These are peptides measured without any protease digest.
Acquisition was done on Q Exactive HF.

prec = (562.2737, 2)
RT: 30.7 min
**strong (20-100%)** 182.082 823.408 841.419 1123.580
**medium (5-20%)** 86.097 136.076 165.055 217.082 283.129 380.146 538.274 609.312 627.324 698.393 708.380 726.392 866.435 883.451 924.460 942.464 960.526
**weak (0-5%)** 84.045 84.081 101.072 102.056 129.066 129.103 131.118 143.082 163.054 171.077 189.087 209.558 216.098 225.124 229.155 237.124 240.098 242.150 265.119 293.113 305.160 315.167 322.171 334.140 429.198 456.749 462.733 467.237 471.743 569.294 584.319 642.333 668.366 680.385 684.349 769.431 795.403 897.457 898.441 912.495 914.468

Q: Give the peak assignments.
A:
Imm-E-H2O	84.045
Imm-Q	101.072
a1	102.056
Imm-Y	136.076
AA internal	143.082
y1	182.082
DT-CO internal	189.087
DT internal	217.082
b2-H2O	240.098
AAV internal	242.150
y2-H2O	265.119
y2	283.129
b6-H2O^2	305.160
y3-H2O	380.146
b9-H2O^2	462.733
b4-H2O	467.237
b5-H2O	538.274
b6-H2O	609.312
b6	627.324
a7	698.393
b7-H2O	708.380
b7	726.392
y7	795.403
b8-H2O	823.408
b8	841.419
y8	866.435
a9	914.468
b9-H2O	924.460
b9	942.464

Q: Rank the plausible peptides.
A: EQARAAVDTY (very strong)

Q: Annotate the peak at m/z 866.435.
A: It is y8 at m/z 866.435: the last 8 residues (ARAAVDTY), charge 1+.

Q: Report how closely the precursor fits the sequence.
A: The error is +2.0 ppm relative to the theoretical m/z of 562.2726.